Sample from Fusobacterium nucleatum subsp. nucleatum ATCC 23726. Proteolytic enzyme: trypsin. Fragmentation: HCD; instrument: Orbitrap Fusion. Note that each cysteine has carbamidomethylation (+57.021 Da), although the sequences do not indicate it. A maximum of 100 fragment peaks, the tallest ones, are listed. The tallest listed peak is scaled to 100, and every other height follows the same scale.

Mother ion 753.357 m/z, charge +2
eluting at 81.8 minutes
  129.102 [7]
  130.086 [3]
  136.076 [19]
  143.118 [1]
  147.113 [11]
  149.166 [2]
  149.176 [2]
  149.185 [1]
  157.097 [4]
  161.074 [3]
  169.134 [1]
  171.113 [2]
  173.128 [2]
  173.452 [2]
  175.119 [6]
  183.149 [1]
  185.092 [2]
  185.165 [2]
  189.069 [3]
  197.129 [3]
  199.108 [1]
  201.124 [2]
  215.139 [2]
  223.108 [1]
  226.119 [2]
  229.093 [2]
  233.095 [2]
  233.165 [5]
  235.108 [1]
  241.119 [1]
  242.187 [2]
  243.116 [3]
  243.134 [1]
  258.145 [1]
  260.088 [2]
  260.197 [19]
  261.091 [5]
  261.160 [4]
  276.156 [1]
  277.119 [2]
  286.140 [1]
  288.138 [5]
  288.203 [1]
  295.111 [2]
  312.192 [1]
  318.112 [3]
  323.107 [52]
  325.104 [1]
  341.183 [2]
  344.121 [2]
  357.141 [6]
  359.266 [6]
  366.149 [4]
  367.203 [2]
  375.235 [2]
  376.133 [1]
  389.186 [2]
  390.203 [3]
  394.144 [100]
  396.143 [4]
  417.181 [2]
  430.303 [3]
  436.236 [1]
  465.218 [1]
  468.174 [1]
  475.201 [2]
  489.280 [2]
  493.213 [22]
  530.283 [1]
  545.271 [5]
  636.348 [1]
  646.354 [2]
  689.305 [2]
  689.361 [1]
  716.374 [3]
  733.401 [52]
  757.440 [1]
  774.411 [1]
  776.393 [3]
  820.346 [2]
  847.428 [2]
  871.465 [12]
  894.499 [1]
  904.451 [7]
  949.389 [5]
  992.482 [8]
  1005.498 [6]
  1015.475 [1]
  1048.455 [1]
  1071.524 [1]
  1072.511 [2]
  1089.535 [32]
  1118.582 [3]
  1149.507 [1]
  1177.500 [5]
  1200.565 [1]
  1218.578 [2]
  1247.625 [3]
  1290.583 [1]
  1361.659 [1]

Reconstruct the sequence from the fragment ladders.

The neutral mass is 1504.699 Da for the 2+ precursor at m/z 753.357.

y series, reading in from the C-terminus, initial value water plus a proton (19.018):
y1 175.119: +156.101 = R
y2 288.203: +113.084 = L/I
y3 375.235: +87.032 = S
y4 489.280: +114.045 = N
y5 636.348: +147.068 = F
y6 733.401: +97.053 = P
y(n) 992.482: +259.081 = a gap that fits C(+57.02) + V, or M + Q (order open)
y(n) 1089.535: +97.053 = P
y(n) 1218.578: +129.043 = E
Subtract the last y ion from the whole peptide (MH+): 287.13 = a gap that fits M + R, or T + W (order open)

b ions read from the N-terminal end; the starting point is a proton (1.007):
b(n) 157.097: +156.090 = a gap that fits R, or G + V (order open)
b(n) 288.138: +131.041 = M
b(n) 417.181: +129.043 = E

That gives [gap 156.090]MEP[gap 259.081]PFNSLR; these steps do not settle the rest. Any L could be I.

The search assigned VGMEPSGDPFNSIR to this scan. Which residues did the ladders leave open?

156.090 = VG (calculated 156.090)
259.081 = SGD (calculated 259.080)
Total: 1504.698 Da calculated, 1504.699 Da from the precursor.

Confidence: 99%
Annotated peaks:
  175.119 y1
  288.203 y2
  375.235 y3
  489.280 y4
  636.348 y5
  733.401 y6
  992.482 y9
  1089.535 y10
  545.271 y10++
  1218.578 y11
  157.097 b2
  288.138 b3
  417.181 b4
  716.374 y6-NH3
  1071.524 y10-H2O
  1072.511 y10-NH3
  1200.565 y11-H2O
  129.102 a2
  389.186 a4
  260.088 internal SGD
  318.112 internal GME
  357.141 internal PSGD
Looks chimeric with: RMQSGEMEVELVPQGTLAER [z=3] - y6 646.354, b6 689.305, y7 774.411, b7 820.346, y8 871.465, b8 949.389, b9 1048.455, b10 1177.500, b11 1290.583